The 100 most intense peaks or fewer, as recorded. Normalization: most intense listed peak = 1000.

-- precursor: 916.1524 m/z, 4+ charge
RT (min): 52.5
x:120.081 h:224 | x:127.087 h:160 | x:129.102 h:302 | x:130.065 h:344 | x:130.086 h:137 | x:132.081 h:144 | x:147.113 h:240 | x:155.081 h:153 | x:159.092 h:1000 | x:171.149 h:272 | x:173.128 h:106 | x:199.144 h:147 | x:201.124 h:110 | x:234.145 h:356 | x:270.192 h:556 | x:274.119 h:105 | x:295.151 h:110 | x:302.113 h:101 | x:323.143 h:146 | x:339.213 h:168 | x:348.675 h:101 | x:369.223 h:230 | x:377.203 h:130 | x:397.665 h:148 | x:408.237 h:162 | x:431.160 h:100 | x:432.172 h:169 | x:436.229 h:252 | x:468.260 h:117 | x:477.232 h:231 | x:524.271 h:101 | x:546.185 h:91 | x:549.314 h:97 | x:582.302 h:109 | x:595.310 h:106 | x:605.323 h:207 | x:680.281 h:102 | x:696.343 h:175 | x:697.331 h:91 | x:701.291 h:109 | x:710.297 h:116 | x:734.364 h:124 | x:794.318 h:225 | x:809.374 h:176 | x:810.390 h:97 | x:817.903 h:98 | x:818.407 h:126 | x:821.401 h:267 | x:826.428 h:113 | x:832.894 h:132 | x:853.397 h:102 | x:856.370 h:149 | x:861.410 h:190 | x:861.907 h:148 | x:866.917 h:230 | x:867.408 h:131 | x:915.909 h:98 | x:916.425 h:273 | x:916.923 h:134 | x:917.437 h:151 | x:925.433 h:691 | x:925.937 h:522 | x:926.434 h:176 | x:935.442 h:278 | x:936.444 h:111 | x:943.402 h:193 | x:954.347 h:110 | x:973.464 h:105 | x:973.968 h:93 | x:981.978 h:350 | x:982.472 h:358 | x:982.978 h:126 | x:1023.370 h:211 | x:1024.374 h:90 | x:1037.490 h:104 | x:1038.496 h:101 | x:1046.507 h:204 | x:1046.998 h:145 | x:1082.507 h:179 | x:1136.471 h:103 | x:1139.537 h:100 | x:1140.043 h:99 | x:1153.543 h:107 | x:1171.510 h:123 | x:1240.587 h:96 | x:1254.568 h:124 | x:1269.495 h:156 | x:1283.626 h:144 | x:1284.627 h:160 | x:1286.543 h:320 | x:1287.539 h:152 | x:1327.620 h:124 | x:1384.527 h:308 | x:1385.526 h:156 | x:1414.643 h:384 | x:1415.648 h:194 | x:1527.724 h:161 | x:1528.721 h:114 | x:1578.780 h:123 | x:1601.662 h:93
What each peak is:
m/z 120.08: imm F
m/z 127.09: b_2-NH3²⁺
m/z 129.10: y_1-H2O
m/z 130.09: y_1-NH3
m/z 147.11: y_1
m/z 159.09: imm W
m/z 173.13: internal SL-CO
m/z 201.12: internal SL
m/z 234.15: y_2
m/z 270.19: b_2
m/z 274.12: internal DW-CO
m/z 302.11: internal DW
m/z 339.21: b_3-H3PO4
m/z 348.68: b_6-H3PO4²⁺
m/z 397.67: b_6²⁺
m/z 468.26: b_4-H3PO4
m/z 477.23: y_4
m/z 546.19: internal DDWE
m/z 582.30: b_5-H3PO4
m/z 605.32: y_5
m/z 680.28: b_5
m/z 696.34: b_6-H3PO4
m/z 734.36: y_6
m/z 794.32: b_6
m/z 821.40: y_7
m/z 832.89: y_15²⁺
m/z 856.37: b_7-H3PO4
m/z 861.41: y_16²⁺
m/z 861.91: y_16²⁺ iso1
m/z 925.43: y_18²⁺
m/z 925.94: y_18²⁺ iso1
m/z 926.43: y_18²⁺ iso2
m/z 935.44: y_8
m/z 936.44: y_8 iso1
m/z 943.40: b_8-H3PO4
m/z 954.35: b_7
m/z 973.46: y_19-NH3²⁺
m/z 973.97: y_19-NH3²⁺ iso1
m/z 981.98: y_19²⁺
m/z 982.47: y_19²⁺ iso1
m/z 982.98: y_19²⁺ iso2
m/z 1023.37: b_8-H2O
m/z 1024.37: b_8-H2O iso1
m/z 1037.49: y_20-H2O²⁺
m/z 1046.51: y_20²⁺
m/z 1082.51: y_9
m/z 1136.47: b_9-H2O
m/z 1139.54: y_21²⁺
m/z 1140.04: y_21²⁺ iso1
m/z 1153.54: y_10
m/z 1171.51: b_10-H3PO4
m/z 1240.59: y_11
m/z 1254.57: y_23²⁺
m/z 1269.50: b_10
m/z 1286.54: b_11-H3PO4
m/z 1287.54: b_11-H3PO4 iso1
m/z 1327.62: y_12
m/z 1384.53: b_11
m/z 1385.53: b_11 iso1
m/z 1414.64: y_13
m/z 1415.65: y_13 iso1
m/z 1527.72: y_14
m/z 1528.72: y_14 iso1
m/z 1601.66: b_13-H3PO4
Interpretation: RLS[Phospho]ENNC[Carbamidomethyl]SLDDWEIGAGHLSSSAFNSEKNESK (prob. 0.99)
PTMs: phosphorylation on S3 and carbamidomethylation on C7
Elemental formula: C148H230N45O60PS
Theoretical neutral mass: 3660.5788 Da
Precursor mass error: +0.5 ppm
Bonds covered: 25 of 31
Protein match: LIM domain and actin-binding protein 1 (Lima1, Q9ERG0)
Residues: 223-254
Residues whose order the peaks leave open: R1-L2, S3-N5, S8-L9, G15-A16, N29-E30

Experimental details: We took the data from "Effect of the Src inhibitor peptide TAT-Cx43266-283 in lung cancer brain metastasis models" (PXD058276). The specimen is from Mus musculus. Sample details: extract: phosphopeptides (titanium dioxide enrichment). The protein sample was treated with trypsin for digestion. Instrument of acquisition: Q Exactive.